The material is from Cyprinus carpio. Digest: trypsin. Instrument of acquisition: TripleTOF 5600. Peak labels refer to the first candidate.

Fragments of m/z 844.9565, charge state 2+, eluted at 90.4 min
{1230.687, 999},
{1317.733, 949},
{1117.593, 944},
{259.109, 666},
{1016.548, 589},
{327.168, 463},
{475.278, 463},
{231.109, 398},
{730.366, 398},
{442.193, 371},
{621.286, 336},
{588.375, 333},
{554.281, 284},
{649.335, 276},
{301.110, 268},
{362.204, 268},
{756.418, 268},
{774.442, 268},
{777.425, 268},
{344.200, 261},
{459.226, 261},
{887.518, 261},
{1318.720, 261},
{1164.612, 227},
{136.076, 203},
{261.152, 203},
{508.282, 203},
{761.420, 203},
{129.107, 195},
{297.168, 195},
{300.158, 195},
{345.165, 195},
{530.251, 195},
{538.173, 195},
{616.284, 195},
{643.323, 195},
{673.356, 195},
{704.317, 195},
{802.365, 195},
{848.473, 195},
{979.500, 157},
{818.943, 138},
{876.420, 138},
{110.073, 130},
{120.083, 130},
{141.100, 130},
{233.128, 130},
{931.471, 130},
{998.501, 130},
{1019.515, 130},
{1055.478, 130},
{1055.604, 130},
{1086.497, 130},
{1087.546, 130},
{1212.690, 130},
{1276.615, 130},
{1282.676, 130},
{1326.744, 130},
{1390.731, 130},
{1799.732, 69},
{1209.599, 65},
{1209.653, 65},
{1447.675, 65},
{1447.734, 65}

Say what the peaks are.
y2 at 261.15, y3 at 362.20, y4 at 475.28, y5 at 588.38, y7 at 774.44, y8 at 887.52, y9 at 1016.55, y10 at 1117.59, y11 at 1230.69, y12 at 1317.73, b5 at 459.23, b7 at 673.36, y7-H2O at 756.42, y11-H2O at 1212.69, b5-NH3 at 442.19, a3 at 231.11

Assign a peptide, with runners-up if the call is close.
SGNLSLTELADIITNK, very high, 99%

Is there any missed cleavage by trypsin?
None.